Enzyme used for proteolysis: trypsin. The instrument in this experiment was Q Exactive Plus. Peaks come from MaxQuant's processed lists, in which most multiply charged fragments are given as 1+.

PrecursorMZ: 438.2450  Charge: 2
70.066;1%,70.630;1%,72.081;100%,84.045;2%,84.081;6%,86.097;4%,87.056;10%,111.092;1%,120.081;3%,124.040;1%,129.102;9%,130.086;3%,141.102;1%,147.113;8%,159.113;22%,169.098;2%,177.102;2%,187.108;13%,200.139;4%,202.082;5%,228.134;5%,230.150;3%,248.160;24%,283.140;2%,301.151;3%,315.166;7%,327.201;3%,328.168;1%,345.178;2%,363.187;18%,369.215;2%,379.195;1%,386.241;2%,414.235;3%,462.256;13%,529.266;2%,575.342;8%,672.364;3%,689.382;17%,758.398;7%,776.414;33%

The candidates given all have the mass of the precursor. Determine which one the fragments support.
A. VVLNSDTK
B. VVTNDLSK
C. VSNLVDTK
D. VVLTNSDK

C, VSNLVDTK. In terms of matched b and y ions, the counts are 4 for A, 5 for B, 10 for C and 2 for D.

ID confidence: secure
Labelled peaks: 72.081 immonium V | 84.081 immonium K-17 | 86.097 immonium L/I | 87.056 immonium N | 129.102 y1-18 | 130.086 y1-17 | 147.113 y1 | 159.113 a2 | 169.098 b2-18 | 187.108 b2 | 200.139 int. NL-28 | 202.082 int. SN | 228.134 int. NL | 230.150 y2-18 | 248.160 y2 | 283.140 b3-18 | 301.151 b3 | 315.166 int. SNL | 327.201 int. NLV | 345.178 y3-18 | 363.187 y3 | 386.241 a4 | 414.235 b4 | 462.256 y4 | 575.342 y5 | 689.382 y6 | 758.398 y7-18 | 776.414 y7